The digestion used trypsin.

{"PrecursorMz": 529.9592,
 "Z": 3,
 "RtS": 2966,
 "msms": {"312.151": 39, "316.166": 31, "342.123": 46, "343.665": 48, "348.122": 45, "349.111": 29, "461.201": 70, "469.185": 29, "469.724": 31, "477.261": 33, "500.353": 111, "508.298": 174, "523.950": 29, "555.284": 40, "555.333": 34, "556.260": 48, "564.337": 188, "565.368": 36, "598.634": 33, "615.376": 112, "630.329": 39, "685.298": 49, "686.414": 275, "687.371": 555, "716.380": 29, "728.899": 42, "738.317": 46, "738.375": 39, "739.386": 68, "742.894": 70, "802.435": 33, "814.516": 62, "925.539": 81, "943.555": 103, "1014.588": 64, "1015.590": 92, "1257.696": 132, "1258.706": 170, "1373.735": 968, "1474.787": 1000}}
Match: ITDMLAEKADIIVR
Probability correct: 0.99
Mods: none
Precursor mass error: -9.1 ppm
Share of listed intensity explained: 78%
Cleavages seen: 10 of 13
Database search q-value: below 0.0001
Neutral mass: 1586.856 Da
Order not shown by the fragments: I11-R14
Fragment matches: 312.151 = b_3-H2O, 316.166 = internal MLA, 348.122 = internal TDM, 461.201 = b_4, 500.353 = y_4, 523.950 = precursor-H2O 3+, 555.333 = y_10-H2O 2+, 564.337 = y_10 2+, 615.376 = y_5, 686.414 = y_6, 687.371 = y_12 2+, 728.899 = y_13-H2O 2+, 814.516 = y_7, 925.539 = y_8-H2O, 943.555 = y_8, 1014.588 = y_9, 1258.706 = y_11, 1373.735 = y_12, 1474.787 = y_13